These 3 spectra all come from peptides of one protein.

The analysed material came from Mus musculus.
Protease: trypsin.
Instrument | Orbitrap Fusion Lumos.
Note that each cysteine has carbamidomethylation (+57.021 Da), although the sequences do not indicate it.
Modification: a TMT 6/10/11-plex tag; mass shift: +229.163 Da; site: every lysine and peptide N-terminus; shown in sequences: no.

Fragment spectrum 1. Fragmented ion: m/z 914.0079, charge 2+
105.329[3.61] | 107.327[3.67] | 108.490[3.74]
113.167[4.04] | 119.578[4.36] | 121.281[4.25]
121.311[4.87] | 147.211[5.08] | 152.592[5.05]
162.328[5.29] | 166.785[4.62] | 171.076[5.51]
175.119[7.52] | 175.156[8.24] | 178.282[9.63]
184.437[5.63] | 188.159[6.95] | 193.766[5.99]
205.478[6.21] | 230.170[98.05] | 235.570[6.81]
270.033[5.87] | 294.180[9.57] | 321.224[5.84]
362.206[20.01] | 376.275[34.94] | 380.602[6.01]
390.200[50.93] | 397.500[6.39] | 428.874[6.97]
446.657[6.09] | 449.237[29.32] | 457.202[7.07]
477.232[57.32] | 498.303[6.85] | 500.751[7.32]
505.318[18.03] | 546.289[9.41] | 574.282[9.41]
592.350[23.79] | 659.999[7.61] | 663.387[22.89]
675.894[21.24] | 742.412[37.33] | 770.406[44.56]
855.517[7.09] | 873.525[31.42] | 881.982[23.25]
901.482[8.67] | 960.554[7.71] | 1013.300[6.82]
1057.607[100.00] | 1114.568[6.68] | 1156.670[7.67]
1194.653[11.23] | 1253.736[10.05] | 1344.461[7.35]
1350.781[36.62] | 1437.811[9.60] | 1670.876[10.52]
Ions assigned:
y1 +K 376.275
y2 +E 505.318
y3 +S 592.350
y4 +A 663.387
y6 +PL 873.525
y7 +S 960.554
y8 +P 1057.607
y9 +V 1156.670
y10 +P 1253.736
y11 +P 1350.781
y11(2+) 675.894
y12 +S 1437.811
b1 +C 390.200
b2 +S 477.232
b3 +P 574.282
b5 +PV 770.406
y6-H2O 855.517
a1 362.206
a2 449.237
a3 546.289
a5 742.412
internal PPV 294.180
cleaved tag 230.170
Top candidate: CSPPVPSPLASEK
Conf.: almost certain
Close rivals: none

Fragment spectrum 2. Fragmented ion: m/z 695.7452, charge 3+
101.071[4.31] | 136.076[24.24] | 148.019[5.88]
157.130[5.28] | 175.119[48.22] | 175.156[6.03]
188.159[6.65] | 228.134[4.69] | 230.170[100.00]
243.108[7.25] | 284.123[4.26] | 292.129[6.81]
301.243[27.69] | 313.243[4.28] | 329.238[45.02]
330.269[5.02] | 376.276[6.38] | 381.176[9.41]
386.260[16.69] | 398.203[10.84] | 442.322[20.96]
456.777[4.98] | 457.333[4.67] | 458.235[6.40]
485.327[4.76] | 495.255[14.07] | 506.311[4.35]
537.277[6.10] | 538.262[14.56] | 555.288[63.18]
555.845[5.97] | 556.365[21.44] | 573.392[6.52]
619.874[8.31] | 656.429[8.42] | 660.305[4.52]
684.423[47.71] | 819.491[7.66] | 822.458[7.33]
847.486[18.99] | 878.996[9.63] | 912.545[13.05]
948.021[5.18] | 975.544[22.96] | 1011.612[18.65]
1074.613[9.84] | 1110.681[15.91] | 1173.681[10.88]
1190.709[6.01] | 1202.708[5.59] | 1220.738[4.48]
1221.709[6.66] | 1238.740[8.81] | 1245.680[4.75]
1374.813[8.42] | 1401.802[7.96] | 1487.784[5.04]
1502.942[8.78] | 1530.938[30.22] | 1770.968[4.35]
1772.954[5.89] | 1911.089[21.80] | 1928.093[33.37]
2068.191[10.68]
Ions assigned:
y1 +R 175.119
y4 +PAD 458.235
y5 +P 555.288
y6 +K 912.545
y6(2+) 456.777
y7 +V 1011.612
y7(2+) 506.311
y8 +V 1110.681
y8(2+) 555.845
y9 +Q 1238.740
y9(2+) 619.874
y10 +Y 1401.802
y12(2+) +NQ 822.458
y13(2+) +I 878.996
b1 +V 329.238
b2 +I 442.322
b3 +N 556.365
b4 +Q 684.423
b5 +Y 847.486
b6 +Q 975.544
b7 +V 1074.613
b8 +V 1173.681
b9 +K 1530.938
y5-H2O 537.277
y5-NH3 538.262
y9-H2O 1220.738
y9-NH3 1221.709
a1 301.243
a4 656.429
a5 819.491
a9 1502.942
internal IN 228.134
internal NQ 243.108
internal PAD 284.123
internal QY 292.129
internal PPAD 381.176
internal VK 457.333
immonium Q 101.071
immonium Y 136.076
cleaved tag 230.170
Top candidate: VINQYQVVKPPADR
Conf.: almost certain
Close rivals: none

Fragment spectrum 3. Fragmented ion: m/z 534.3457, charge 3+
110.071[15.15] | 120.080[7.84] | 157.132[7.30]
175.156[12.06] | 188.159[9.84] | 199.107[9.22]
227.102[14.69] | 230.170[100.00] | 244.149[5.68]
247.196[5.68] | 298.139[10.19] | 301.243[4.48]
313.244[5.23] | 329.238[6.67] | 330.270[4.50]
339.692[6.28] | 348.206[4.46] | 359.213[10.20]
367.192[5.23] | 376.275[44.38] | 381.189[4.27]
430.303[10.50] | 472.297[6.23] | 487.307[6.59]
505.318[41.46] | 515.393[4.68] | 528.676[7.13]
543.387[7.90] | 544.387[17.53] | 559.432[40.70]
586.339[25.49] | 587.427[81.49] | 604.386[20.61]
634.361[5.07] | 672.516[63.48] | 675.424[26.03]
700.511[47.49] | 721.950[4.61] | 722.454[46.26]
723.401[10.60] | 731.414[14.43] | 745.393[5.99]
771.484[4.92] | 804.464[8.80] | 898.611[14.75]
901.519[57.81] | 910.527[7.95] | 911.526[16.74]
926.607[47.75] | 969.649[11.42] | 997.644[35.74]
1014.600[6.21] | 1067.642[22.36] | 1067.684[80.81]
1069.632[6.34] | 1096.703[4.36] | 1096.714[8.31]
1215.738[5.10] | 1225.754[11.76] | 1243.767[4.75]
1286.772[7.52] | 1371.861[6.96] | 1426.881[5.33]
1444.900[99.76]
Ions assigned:
y1 +K 376.275
y2 +E 505.318
y3 +V 604.386
y4 +A 675.424
y5 +E 804.464
y6 +P 901.519
y7 +I 1014.600
b1 +K 587.427
b2 +I 700.511
b4 +PE 926.607
b5 +A 997.644
b6 +V 1096.714
b7 +E 1225.754
y2-H2O 487.307
a1 559.432
a2 672.516
a4 898.611
a5 969.649
internal PE-CO 199.107
internal PE 227.102
internal PEA 298.139
cleaved tag 230.170
Top candidate: KIPEAVEK
Conf.: almost certain
Close rivals: none

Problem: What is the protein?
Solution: Ubiquitin carboxyl-terminal hydrolase 10 (Usp10, P52479).

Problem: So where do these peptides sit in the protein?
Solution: KIPEAVEK (98-105), CSPPVPSPLASEK (358-370), VINQYQVVKPPADR (766-779).

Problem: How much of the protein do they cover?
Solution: 35 of 792 residues, which is 4%.